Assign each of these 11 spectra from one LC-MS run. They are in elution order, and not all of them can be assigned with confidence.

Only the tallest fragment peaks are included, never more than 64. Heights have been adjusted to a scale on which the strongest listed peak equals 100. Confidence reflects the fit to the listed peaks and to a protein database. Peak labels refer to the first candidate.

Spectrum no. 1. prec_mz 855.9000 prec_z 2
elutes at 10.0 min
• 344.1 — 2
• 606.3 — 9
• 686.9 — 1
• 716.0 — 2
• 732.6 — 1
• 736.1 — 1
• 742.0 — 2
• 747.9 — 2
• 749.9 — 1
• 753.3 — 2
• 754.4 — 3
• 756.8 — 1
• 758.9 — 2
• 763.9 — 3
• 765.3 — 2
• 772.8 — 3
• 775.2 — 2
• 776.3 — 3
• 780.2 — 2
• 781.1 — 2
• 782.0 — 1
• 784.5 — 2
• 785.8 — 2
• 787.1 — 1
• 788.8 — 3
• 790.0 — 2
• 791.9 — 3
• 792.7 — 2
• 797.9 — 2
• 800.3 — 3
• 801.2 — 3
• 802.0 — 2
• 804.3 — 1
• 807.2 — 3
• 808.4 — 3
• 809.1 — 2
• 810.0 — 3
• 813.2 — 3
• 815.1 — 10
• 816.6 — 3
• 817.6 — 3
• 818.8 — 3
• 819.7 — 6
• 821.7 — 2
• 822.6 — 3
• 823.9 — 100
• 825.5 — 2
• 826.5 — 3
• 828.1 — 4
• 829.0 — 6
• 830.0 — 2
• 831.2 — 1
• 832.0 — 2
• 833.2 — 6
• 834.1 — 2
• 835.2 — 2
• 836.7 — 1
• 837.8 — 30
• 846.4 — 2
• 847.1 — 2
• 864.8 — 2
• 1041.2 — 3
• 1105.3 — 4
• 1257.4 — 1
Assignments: 606.3 = y5; 825.5 = b6-18; 826.5 = b6-17; 847.1 = precursor-18^2; 1105.3 = b8
Top hit: [TMT6plex]-NLGQSNM[Oxidation]DSENTR
Posterior probability: 60%
Runners-up: none in contention

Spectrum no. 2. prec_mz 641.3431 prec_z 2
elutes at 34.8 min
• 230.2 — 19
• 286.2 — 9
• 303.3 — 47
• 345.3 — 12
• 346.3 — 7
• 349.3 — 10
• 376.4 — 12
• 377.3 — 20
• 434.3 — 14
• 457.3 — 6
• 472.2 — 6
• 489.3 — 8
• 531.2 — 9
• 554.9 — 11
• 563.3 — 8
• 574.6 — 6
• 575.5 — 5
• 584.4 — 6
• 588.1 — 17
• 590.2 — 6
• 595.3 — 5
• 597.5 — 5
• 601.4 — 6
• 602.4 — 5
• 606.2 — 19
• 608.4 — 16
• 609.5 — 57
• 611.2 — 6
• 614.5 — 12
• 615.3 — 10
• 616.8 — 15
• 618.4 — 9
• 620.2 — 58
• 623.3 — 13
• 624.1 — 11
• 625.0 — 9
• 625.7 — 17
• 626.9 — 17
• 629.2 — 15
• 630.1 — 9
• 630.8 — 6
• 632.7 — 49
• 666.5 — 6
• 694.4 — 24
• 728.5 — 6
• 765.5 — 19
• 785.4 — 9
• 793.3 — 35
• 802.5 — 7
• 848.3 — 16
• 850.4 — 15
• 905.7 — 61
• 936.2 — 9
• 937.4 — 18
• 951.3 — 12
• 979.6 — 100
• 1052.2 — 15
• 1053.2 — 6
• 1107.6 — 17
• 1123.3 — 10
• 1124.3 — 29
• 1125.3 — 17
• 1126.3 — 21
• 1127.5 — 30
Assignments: 303.3 = y2; 349.3 = a1; 376.4 = y6^2; 377.3 = b1; 434.3 = b2; 472.2 = y4-17; 489.3 = y4; 531.2 = b3; 588.1 = y5; 632.7 = precursor-18^2; 666.5 = a4; 694.4 = b4; 793.3 = b5; 848.3 = y7; 850.4 = b6; 905.7 = y8; 979.6 = b7; 1107.6 = b8
Top hit: [TMT6plex]-FGPYVGEQR
Posterior probability: 99%
Runners-up: none in contention
Molecular formula: C56[13C]4H89N14[15N]O16
Protein: Histone-lysine N-methyltransferase MECOM (MECOM, Q03112)

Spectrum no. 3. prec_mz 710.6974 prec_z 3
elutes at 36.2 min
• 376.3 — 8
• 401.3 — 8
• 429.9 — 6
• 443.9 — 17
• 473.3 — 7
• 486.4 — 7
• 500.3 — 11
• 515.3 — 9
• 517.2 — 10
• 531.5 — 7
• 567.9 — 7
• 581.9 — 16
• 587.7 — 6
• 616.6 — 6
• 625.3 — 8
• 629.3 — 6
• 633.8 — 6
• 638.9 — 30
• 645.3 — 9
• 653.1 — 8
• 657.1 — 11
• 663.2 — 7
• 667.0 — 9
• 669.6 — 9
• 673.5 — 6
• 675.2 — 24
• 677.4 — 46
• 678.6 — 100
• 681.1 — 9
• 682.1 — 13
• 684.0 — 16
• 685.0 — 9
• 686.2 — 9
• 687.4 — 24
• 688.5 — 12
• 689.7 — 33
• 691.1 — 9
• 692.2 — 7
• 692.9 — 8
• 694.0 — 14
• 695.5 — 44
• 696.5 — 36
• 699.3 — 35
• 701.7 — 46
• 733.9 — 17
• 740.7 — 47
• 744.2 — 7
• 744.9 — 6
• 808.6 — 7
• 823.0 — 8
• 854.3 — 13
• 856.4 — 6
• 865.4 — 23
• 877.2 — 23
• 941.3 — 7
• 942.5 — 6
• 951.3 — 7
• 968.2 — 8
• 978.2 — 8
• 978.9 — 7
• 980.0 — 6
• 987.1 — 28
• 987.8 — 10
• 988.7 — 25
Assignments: 401.3 = y3; 443.9 = b5^2; 500.3 = b6^2; 515.3 = y4 or b2; 581.9 = b7^2; 625.3 = y5-18; 638.9 = b8^2; 854.3 = y7; 865.4 = b12^2
Top hit: [TMT6plex]-REIEELYNNPQNPER
Posterior probability: 99%
Runners-up: none in contention
Molecular formula: C88[13C]4H145N26[15N]O31
Protein: Maltase-glucoamylase (MGAM, O43451)

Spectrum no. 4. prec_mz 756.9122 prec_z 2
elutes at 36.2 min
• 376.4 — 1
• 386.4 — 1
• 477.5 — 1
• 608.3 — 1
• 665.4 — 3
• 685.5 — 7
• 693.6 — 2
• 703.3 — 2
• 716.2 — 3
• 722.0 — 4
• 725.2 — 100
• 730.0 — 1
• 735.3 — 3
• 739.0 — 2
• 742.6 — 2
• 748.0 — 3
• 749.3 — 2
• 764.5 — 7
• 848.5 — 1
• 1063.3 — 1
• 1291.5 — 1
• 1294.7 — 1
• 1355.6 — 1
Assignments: 376.4 = y1; 665.4 = y4; 748.0 = precursor-18^2; 764.5 = y5; 848.5 = b6
Top hit: [TMT6plex]-GVTM[Oxidation]DVGMTK[TMT6plex]
Posterior probability: 90%
Runners-up: none in contention
Molecular formula: C58[13C]8H115N13[15N]2O20S2
Protein: HBS1-like protein (HBS1L, Q9Y450)

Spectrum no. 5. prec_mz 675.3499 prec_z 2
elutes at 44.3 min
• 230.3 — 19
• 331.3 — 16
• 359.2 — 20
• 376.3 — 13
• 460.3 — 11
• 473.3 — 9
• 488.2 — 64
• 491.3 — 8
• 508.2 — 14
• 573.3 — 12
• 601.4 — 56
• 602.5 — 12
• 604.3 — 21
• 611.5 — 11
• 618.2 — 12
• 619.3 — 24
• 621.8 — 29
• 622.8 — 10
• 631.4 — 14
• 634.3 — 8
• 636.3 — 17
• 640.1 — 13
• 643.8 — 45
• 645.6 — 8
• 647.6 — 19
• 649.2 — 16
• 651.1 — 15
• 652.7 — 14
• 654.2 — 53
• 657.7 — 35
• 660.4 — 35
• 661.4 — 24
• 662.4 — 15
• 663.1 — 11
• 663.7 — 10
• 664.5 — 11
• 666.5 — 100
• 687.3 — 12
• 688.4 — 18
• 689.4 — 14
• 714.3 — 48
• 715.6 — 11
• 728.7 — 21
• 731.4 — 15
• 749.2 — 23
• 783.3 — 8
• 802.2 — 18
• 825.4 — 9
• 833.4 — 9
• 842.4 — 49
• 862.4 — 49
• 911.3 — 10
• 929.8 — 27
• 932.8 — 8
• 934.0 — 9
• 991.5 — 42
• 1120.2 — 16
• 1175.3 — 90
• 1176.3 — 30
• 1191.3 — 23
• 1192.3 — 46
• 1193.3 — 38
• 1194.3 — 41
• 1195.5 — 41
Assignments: 331.3 = a1; 359.2 = b1; 460.3 = a2; 488.2 = b2; 508.2 = y4; 573.3 = a3; 601.4 = b3; 602.5 = b3 M+1; 618.2 = y5-18; 636.3 = y5; 666.5 = precursor-18^2; 714.3 = b4; 731.4 = y6-18; 749.2 = y6; 825.4 = b5-17; 842.4 = b5; 862.4 = y7; 911.3 = b6-18; 991.5 = y8; 1175.3 = b8; 1176.3 = b8 M+1
Top hit: [TMT6plex]-EELIQSMDR
Posterior probability: 99%
Runners-up: none in contention
Molecular formula: C53[13C]4H97N14[15N]O20S
Protein: Nuclear receptor corepressor 1 (NCOR1, O75376)

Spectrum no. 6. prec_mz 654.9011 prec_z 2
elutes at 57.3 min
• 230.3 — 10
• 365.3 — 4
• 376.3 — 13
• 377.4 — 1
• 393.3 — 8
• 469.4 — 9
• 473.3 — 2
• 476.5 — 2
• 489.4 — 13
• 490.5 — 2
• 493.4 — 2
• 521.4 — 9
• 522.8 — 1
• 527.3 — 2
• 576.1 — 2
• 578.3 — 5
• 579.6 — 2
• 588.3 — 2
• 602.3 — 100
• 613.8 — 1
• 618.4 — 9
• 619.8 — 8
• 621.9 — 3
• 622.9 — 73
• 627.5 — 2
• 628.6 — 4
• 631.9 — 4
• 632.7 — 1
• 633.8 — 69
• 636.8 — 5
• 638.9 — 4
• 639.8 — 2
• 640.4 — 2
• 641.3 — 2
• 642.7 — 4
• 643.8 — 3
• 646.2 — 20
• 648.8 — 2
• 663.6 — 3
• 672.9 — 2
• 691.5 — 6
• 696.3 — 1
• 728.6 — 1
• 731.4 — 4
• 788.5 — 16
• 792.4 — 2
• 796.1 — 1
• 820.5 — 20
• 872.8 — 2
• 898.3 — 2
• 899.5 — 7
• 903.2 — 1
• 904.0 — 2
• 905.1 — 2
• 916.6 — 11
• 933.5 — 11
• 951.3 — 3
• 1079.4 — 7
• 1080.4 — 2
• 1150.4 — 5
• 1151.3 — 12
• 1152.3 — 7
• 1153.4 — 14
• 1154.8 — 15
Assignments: 365.3 = a1; 376.3 = y1; 377.4 = y1 M+1; 393.3 = b1; 489.4 = y2; 490.5 = y2 M+1; 493.4 = a2; 521.4 = b2; 578.3 = b3; 618.4 = y3; 646.2 = precursor-18^2; 691.5 = b4; 731.4 = y4; 788.5 = y5; 820.5 = b5; 916.6 = y6; 933.5 = b6
Top hit: [TMT6plex]-YQGLEIK[TMT6plex]
Posterior probability: 99%
Runners-up: none in contention
Molecular formula: C55[13C]8H103N11[15N]2O16
Protein: Targeting protein for Xklp2 (TPX2, Q9ULW0)

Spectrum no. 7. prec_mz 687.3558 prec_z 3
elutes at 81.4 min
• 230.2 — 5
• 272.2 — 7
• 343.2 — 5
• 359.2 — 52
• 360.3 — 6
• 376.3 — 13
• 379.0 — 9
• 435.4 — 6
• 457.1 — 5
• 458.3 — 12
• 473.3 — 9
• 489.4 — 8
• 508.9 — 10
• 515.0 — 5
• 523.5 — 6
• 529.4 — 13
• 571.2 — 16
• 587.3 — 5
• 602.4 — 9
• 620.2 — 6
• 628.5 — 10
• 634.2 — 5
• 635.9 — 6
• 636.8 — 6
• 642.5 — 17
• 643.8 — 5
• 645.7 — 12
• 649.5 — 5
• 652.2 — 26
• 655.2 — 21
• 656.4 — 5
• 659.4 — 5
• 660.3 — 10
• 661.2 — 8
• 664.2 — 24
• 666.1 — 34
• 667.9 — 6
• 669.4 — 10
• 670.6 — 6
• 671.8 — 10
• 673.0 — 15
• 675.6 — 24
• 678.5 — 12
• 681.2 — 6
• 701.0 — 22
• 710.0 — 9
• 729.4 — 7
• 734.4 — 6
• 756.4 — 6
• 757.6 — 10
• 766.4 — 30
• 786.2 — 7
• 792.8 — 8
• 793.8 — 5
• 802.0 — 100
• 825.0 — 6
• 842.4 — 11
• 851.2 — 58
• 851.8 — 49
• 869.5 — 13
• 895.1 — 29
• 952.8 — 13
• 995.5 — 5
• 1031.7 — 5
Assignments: 272.2 = y2; 359.2 = y3; 360.3 = y3 M+1; 458.3 = y4; 529.4 = y5; 587.3 = y11-18^2; 642.5 = y6; 645.7 = b10^2; 701.0 = b11-18^2; 710.0 = b11^2; 756.4 = b5; 757.6 = b12-18^2; 766.4 = b12^2; 802.0 = b13^2; 842.4 = b14-18^2; 851.2 = b14^2; 869.5 = b6; 895.1 = b15^2
Top hit: [TMT6plex]-TPQEAIM[Oxidation]DGTEIAVSPR
Posterior probability: 90%
Runners-up: none in contention
Molecular formula: C84[13C]4H147N22[15N]O31S
Protein: E3 ubiquitin-protein ligase RING1 (RING1, Q06587)

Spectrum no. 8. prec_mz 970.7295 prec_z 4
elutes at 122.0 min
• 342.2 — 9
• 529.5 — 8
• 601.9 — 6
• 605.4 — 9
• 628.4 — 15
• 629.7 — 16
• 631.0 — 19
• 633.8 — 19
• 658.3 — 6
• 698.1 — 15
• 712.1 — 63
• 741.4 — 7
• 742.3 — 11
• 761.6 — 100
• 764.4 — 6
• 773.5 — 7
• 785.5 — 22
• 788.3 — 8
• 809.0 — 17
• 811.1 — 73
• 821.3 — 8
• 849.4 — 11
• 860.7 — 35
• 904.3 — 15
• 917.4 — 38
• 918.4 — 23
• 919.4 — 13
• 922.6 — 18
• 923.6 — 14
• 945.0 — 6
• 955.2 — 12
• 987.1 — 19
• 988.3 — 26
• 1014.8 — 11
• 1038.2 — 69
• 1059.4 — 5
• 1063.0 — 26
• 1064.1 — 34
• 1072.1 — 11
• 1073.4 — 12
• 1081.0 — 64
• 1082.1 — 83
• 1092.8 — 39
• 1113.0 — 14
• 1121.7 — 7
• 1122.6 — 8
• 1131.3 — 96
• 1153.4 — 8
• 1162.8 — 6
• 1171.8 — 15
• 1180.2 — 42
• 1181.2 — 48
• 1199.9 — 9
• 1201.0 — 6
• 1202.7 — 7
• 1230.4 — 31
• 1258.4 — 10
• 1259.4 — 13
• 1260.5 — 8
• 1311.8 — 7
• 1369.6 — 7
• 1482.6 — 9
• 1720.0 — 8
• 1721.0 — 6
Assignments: nothing assigned
Top hit: none found

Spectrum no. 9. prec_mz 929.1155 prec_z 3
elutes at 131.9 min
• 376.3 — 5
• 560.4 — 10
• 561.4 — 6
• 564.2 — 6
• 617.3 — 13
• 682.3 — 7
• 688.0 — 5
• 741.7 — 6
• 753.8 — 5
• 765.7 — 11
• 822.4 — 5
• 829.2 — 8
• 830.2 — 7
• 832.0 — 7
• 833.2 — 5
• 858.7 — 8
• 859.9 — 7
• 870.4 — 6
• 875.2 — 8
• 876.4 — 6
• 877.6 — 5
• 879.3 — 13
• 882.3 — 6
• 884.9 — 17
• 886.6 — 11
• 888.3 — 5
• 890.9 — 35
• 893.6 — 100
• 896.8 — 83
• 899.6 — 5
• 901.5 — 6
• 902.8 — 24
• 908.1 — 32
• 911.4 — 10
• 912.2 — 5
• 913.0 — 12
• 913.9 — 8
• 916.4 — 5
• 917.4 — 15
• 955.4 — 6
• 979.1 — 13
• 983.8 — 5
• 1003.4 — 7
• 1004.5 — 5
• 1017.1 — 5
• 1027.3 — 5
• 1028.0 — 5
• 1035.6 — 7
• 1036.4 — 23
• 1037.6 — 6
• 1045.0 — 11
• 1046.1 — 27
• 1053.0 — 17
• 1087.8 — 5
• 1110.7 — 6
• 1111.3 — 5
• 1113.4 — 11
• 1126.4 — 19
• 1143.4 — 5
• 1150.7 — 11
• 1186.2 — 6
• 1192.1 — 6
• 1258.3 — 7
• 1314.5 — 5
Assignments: nothing assigned
Top hit: no peptide assigned

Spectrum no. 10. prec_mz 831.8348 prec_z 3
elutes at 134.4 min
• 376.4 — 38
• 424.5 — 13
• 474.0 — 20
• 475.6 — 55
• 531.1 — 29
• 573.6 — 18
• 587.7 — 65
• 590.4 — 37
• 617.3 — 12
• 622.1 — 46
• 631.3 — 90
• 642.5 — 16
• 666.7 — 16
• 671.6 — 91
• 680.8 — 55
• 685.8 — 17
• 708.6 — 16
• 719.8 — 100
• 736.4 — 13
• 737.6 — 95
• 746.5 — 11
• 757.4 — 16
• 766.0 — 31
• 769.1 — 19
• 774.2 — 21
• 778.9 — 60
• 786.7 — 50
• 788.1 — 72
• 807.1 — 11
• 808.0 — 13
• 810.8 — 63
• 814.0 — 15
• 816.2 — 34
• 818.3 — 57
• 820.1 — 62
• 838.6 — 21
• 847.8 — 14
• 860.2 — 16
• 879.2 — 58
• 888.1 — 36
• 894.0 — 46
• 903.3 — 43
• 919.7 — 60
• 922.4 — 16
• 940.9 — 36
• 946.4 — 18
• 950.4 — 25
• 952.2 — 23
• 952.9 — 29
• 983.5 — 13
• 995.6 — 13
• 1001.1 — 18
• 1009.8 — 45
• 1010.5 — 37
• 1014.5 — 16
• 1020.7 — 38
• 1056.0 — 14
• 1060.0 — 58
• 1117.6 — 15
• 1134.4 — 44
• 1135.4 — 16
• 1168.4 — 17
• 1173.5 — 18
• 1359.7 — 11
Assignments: 376.4 = y1; 424.5 = b3^2; 474.0 = b4^2; 475.6 = y2; 531.1 = b6^2; 587.7 = b1 or b7^2; 590.4 = y3; 631.3 = b8^2; 680.8 = b9^2; 708.6 = y11-18^2; 719.8 = y4; 737.6 = b10^2; 788.1 = b11^2; 838.6 = b12^2; 847.8 = b3; 888.1 = b13^2; 919.7 = y6; 952.9 = b14^2; 1010.5 = b15^2; 1020.7 = y7; 1060.0 = b16^2
Top hit: [TMT6plex]-K[TMT6plex]IFVGGLSVNTTVEDVK[TMT6plex]
Posterior probability: 99%
Runners-up: none in contention
Molecular formula: C105[13C]12H196N23[15N]3O32
Protein: RNA-binding protein Musashi homolog 1 (MSI1, O43347)

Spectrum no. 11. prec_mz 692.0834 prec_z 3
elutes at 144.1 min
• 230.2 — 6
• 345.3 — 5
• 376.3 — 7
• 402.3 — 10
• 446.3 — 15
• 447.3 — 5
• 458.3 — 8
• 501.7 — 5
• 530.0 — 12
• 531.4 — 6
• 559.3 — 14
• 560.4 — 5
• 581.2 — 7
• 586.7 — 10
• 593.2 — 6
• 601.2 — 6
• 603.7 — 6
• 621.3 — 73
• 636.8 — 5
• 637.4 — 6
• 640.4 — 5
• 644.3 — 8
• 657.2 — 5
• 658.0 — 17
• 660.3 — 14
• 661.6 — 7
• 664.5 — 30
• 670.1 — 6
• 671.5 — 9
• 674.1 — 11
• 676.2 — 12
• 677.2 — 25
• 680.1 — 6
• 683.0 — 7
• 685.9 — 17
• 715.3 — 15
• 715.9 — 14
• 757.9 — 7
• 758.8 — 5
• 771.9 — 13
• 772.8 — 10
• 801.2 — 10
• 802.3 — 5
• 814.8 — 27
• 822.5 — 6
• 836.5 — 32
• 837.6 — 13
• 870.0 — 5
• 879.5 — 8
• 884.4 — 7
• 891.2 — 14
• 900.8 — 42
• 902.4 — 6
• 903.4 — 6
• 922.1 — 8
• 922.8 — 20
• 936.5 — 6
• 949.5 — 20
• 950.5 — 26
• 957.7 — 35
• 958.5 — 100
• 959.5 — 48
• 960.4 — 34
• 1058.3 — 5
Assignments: 402.3 = y3; 446.3 = b2; 447.3 = b2 M+1; 530.0 = y7^2; 559.3 = b3; 560.4 = b3 M+1; 586.7 = y8^2 or y13^3; 644.3 = y5; 660.3 = a4; 685.9 = precursor-18^3; 715.3 = b9^2; 757.9 = y11^2; 771.9 = b10^2; 801.2 = b5; 802.3 = b5 M+1; 814.8 = y12^2; 836.5 = b11^2; 884.4 = b6-18; 900.8 = b12^2; 902.4 = b6; 950.5 = b13^2
Top hit: [TMT6plex]-SELELTLGK[TMT6plex]LEQVR via the M+1 peak
Posterior probability: 90%
Runners-up: [TMT6plex]-SVPMISNNVTLLSLK[TMT6plex], probability 5%
The evidence is split between these peptides.
Molecular formula: C86[13C]8H163N21[15N]2O28

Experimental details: The biological material was derived from Homo sapiens. Cells and islets lysed, FASP digestion, TMT 11-plex labelling, offline basic pH reversed-phase fractionation into 12 fractions; nanoLC (Accucore C18, 2.5 h gradient) on Orbitrap Fusion with multi-notch SPS-MS3 quantification. Digestion of the proteins employed trypsin. Fragment spectra were generated by CID and measured on Orbitrap Fusion. MS2 resolution: low (0.5 m/z tolerance).